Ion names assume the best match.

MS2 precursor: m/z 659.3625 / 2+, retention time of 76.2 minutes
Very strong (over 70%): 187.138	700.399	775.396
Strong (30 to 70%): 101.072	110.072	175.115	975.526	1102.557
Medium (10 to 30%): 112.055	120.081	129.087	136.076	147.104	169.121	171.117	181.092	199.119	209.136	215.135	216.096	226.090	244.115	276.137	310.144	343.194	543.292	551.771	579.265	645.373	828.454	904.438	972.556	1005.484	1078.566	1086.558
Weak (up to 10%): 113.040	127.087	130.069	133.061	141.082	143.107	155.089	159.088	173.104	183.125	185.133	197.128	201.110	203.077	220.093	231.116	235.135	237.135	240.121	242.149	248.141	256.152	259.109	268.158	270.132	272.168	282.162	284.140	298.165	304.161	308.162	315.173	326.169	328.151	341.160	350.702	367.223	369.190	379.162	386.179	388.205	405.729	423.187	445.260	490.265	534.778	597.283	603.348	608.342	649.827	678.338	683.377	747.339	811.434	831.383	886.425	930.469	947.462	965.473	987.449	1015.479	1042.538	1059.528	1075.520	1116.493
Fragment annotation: 700.399 y6, 975.526 y8, 101.072 Q immonium, 828.454 y7, 543.292 y9-H2O(2+), 343.194 b3, 120.081 F immonium, 1086.558 y9-NH3, 197.128 b2-H2O, 811.434 y7-NH3, 603.348 y5, 350.702 y6(2+), 683.377 y6-NH3, 326.169 b3-NH3, 490.265 b4, 304.161 y2, 405.729 y7-H2O(2+)
Putative peptide: TIQFQPTVVER (0.99)
Modifications: none
Chemical formula: C59H96N16O18
Matched intensity: 26%
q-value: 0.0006
From protein: Collagen alpha-3(VI) chain (COL6A3, P15989)
Residues: 1020-1030
Precursor neutral mass: 1316.710 Da

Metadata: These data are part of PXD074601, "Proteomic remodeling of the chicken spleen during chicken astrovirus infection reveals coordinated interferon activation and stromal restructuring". Organism: Gallus gallus. Recorded for this sample: strain: specific-pathogen-free White Leghorn; material: spleen; time: 4 days post-infection. Digestion: trypsin. The instrument in this experiment was Q Exactive.